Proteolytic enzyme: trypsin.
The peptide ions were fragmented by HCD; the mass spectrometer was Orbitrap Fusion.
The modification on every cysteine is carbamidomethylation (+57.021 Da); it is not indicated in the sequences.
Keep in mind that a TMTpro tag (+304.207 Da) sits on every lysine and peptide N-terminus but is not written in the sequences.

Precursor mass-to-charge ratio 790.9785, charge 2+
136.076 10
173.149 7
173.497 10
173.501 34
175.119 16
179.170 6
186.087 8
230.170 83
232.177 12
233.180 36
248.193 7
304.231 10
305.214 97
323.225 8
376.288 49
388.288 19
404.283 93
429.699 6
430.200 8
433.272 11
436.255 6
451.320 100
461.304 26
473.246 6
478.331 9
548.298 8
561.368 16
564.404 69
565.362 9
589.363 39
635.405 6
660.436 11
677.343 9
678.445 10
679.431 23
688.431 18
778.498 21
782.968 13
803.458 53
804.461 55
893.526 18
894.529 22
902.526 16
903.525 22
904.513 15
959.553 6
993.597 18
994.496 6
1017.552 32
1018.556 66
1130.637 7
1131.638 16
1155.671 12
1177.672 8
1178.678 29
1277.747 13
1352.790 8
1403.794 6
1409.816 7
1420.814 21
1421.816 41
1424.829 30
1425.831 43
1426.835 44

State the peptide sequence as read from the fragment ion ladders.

For the precursor at m/z 790.9785 in charge state 2+, the neutral mass is 1579.942 Da.

Series: y; read from: C-terminus; start: water plus a proton (19.018):
y1 451.320: +432.302 = K(+304.21)
y2 564.404: +113.084 = L/I
y3 679.431: +115.027 = D
y4 778.498: +99.067 = V
y5 893.526: +115.028 = D
y(n) 1177.672: +284.146 = possibly F + H, or Q + R
Remaining mass between the last y ion and MH+: 403.28 = V with the terminal +304.21

For the b series, read from the N-terminus and start from a proton (1.007):
b1 404.283: +403.276 = V with the terminal +304.21
b2 461.304: +57.021 = G
b3 589.363: +128.059 = Q
b4 688.431: +99.068 = V
b5 803.458: +115.027 = D
b6 902.526: +99.068 = V
b7 1017.552: +115.026 = D
b8 1130.637: +113.085 = L/I
From the last b ion to the whole peptide (MH+ - H2O): 432.30 = K(+304.21)

The match is the peptide VGQVDVDIK. Its calculated mass is 1579.943 Da. The masses do not tell L from I, so that choice is not read from the ladders.

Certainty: 0.99
Fragment ions:
whole tag 305.214
a1 376.288
b1 404.283
y1 451.320
b2 461.304
a3 561.368
y2 564.404
b3 589.363
a4 660.436
y3 679.431
b4 688.431
y4 778.498
b5 803.458
b5+i 804.461
y5 893.526
b6 902.526
b7 1017.552
b8 1130.637
y8 1177.672